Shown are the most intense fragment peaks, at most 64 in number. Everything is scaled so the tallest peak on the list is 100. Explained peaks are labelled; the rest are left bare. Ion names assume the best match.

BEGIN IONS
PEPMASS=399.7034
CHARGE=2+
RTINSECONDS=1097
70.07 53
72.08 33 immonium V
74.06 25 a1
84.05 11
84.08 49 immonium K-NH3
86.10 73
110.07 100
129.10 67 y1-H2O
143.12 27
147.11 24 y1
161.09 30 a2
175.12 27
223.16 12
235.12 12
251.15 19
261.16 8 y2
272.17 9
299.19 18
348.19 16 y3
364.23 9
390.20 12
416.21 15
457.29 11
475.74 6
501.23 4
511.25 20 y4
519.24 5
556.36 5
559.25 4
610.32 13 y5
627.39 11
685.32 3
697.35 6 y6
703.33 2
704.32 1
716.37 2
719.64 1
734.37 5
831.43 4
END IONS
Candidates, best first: {"TSVYSNK": 0.99}
PTMs: none
Chemical formula: C34H55N9O13
Calculated mass: 797.3919 Da
Mass error: +0.4 ppm
Cleavages seen: 6 of 6
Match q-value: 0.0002
Protein: Structural maintenance of chromosomes protein 5 (Smc5, Q8CG46)
Position in protein: 623-629
Order not shown by the fragments: none

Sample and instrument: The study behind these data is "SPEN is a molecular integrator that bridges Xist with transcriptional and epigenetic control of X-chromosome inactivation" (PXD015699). The specimen is from Mus musculus. Conditions of this sample: material: nuclear extract; extract: GFP-trap immunoprecipitate. Enzyme used for proteolysis: trypsin. Note that the data were acquired on Q Exactive HF-X with HCD fragmentation.